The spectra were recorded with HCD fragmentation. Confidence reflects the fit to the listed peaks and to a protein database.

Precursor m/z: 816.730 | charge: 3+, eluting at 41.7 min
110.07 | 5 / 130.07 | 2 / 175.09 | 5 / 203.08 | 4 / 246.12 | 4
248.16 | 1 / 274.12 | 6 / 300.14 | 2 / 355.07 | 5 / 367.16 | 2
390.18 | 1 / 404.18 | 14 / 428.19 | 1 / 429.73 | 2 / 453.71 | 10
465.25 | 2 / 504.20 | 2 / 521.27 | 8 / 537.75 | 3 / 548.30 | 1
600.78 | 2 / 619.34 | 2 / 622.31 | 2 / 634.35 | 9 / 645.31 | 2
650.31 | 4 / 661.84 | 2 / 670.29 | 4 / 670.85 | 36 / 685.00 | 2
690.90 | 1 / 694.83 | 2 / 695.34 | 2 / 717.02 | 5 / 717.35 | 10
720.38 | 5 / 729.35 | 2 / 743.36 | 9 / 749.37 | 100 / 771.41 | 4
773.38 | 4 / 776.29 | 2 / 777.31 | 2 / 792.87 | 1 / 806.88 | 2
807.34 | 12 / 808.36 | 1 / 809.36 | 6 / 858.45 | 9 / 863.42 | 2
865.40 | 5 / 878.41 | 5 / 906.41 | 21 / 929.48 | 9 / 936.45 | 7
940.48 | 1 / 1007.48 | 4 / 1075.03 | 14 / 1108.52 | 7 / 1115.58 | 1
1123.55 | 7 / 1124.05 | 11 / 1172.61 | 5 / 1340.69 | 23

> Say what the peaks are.
521.27 y5
634.35 y6
771.41 y7
858.45 y8
429.73 y8^2+
929.48 y9
465.25 y9^2+
1115.58 y11
1172.61 y12
622.31 y13^2+
1340.69 y14
670.85 y14^2+
720.38 y15^2+
940.48 y19^2+
1075.03 y22^2+
717.02 y22^3+
1123.55 y23^2+
749.37 y23^3+
203.08 b2
300.14 b3
670.29 b7
661.84 y14-H2O^2+
175.09 a2
367.16 int PPGD
110.07 H immonium
717.35 y22^3+ M+1
1124.05 y23^2+ M+1

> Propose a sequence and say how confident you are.
MAPPGDTAMHVPAGSVASHLGTTSR
Certainty: firm
Also possible: none close